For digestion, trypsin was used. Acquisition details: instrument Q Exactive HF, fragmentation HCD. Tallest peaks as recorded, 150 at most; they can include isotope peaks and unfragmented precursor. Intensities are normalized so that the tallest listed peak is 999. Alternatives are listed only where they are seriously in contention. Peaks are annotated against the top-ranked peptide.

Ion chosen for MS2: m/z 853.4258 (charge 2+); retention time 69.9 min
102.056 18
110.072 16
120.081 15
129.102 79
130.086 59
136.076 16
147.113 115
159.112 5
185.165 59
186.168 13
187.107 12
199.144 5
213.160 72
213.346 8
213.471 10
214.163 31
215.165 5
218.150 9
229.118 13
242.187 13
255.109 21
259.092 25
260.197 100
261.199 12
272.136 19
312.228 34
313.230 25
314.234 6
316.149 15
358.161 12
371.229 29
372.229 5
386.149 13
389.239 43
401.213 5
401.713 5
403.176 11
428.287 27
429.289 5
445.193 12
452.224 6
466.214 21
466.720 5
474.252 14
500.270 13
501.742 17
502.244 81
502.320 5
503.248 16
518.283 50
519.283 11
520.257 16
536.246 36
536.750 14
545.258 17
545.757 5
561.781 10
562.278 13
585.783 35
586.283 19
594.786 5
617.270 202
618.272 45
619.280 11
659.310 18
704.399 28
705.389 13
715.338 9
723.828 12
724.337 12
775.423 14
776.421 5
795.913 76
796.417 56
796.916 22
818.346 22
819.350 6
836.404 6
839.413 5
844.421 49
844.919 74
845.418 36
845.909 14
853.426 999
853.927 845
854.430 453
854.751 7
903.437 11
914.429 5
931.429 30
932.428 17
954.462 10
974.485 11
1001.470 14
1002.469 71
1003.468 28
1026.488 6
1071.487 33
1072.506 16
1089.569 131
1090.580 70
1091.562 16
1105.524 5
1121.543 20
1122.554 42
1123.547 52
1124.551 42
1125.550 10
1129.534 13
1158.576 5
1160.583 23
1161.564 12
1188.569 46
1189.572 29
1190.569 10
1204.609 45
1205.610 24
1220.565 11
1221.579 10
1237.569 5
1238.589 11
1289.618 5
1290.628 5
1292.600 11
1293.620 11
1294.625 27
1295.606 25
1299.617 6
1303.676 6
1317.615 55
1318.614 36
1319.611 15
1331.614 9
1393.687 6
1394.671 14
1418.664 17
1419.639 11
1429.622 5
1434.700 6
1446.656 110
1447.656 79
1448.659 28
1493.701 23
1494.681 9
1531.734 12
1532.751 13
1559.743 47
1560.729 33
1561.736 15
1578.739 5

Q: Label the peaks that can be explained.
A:
* 147.113 = y1
* 260.197 = y2
* 389.239 = y3
* 518.283 = y4
* 775.423 = y7
* 1089.569 = y10
* 1204.609 = y11
* 1303.676 = y12
* 1434.700 = y13
* 795.913 = y14(2+)
* 272.136 = b2
* 403.176 = b3
* 502.244 = b4
* 617.270 = b5
* 818.346 = b7
* 931.429 = b8
* 466.214 = b8(2+)
* 1002.469 = b9
* 501.742 = b9(2+)
* 545.258 = b10(2+)
* 1188.569 = b11
* 594.786 = b11(2+)
* 1317.615 = b12
* 659.310 = b12(2+)
* 1446.656 = b13
* 723.828 = b13(2+)
* 1559.743 = b14
* 129.102 = y1-18
* 130.086 = y1-17
* 242.187 = y2-18
* 371.229 = y3-18
* 500.270 = y4-18
* 255.109 = b2-17
* 386.149 = b3-17
* 1071.487 = b10-18
* 536.246 = b10-18(2+)
* 585.783 = b11-18(2+)
* 1299.617 = b12-18
* 1429.622 = b13-17
* 474.252 = a4
* 903.437 = a8
* 1289.618 = a12
* 1418.664 = a13
* 844.421 = p-18(2+)
* 844.919 = p-17(2+)
* 853.426 = p(2+)
* 159.112 = SV-28 internal
* 187.107 = SV internal
* 229.118 = VE internal
* 259.092 = EE internal
* 316.149 = SVE internal
* 358.161 = VEE internal
* 445.193 = SVEE internal
* 102.056 = imm. E
* 261.199 = y2 isotope
* 372.229 = y3-18 isotope
* 466.720 = b8(2+) isotope
* 503.248 = b4 isotope
* 519.283 = y4 isotope
* 536.750 = b10-18(2+) isotope
* 545.757 = b10(2+) isotope
* 586.283 = b11-18(2+) isotope
* 618.272 = b5 isotope
* 619.280 = b5 2nd isotope
* 776.421 = y7 isotope
* 796.417 = y14(2+) isotope
* 796.916 = y14(2+) 2nd isotope
* 819.350 = b7 isotope
* 845.418 = p-17(2+) isotope
* 853.927 = p(2+) isotope
* 854.430 = p(2+) 2nd isotope
* 932.428 = b8 isotope
* 1003.468 = b9 isotope
* 1090.580 = y10 isotope
* 1189.572 = b11 isotope
* 1190.569 = b11 2nd isotope
* 1205.610 = y11 isotope
* 1290.628 = a12 isotope
* 1318.614 = b12 isotope
* 1319.611 = b12 2nd isotope
* 1447.656 = b13 isotope
* 1448.659 = b13 2nd isotope

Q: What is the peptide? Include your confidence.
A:
  DRMVN(deam)SNLASVEELK - 99%

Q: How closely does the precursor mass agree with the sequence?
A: From the calculated m/z, 853.4249, an error of +1.1 ppm follows.

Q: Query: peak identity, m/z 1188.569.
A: What appears at m/z 1188.569 is b11, namely the first 11 residues (DRMVNSNLASV), charge 1+.

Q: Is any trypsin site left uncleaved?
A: Missed sites: 1, after R2.

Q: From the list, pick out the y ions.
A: y1, y2, y3, y4, y7, y10, y11, y12, y13 and y14.